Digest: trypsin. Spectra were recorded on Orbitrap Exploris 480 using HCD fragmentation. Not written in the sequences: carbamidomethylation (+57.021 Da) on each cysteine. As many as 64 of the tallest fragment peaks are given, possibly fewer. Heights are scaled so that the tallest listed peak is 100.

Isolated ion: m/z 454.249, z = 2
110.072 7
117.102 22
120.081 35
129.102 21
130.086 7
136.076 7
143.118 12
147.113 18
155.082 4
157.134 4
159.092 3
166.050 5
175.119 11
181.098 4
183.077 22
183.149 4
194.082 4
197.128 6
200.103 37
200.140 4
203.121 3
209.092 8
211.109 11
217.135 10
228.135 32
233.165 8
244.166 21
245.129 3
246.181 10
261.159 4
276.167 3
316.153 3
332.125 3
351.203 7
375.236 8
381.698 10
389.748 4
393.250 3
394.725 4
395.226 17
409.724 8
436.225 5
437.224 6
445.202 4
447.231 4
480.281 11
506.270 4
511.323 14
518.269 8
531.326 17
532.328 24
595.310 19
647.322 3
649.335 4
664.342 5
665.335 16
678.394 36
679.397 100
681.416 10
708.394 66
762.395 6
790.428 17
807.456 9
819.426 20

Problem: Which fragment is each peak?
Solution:
* 147.113 = y1 +K
* 246.181 = y2 +V
* 393.250 = y3 +F
* 480.281 = y4 +S
* 595.310 = y5 +D
* 708.394 = y6 +L
* 200.103 = b2 +AQ
* 129.102 = y1-H2O
* 130.086 = y1-NH3
* 819.426 = y7-NH3
* 409.724 = y7-H2O^2+
* 183.077 = b2-NH3
* 316.153 = LDS internal
* 120.081 = Imm-F

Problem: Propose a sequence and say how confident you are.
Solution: AQLDSFVK [almost certain, 99%]
Looks chimeric with: FPFAANSR, charge 2, m/z 455.23; its peaks: y1 175.119, b2 245.129, y4 447.231, y5 518.269, y6 665.335, y7 762.395